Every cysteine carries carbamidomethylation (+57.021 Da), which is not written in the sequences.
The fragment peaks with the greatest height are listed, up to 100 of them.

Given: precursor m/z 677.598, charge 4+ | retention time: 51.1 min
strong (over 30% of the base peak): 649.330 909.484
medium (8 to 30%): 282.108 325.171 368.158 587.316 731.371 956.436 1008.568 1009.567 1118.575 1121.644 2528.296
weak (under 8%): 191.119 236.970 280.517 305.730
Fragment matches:
mz,ion
649.33,y5
325.17,y5^2
909.48,y7 +FI
1008.57,y8 +V
1121.64,y9 +L
956.44,b9
368.16,b4-NH3
1009.57,y8 M+1
Peptide: AANQAELEEIAFDPSLVFIPTEFR (toss-up, 60%)
Neutral mass: 2706.363 Da

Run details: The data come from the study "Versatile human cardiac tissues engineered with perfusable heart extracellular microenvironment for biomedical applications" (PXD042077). Material from Sus scrofa domesticus was analysed. Recorded for this sample: material: decellularized heart extracellular matrix hydrogel. Peptides were produced with trypsin as the protease. Fragment spectra were generated by HCD and measured on Q Exactive HF.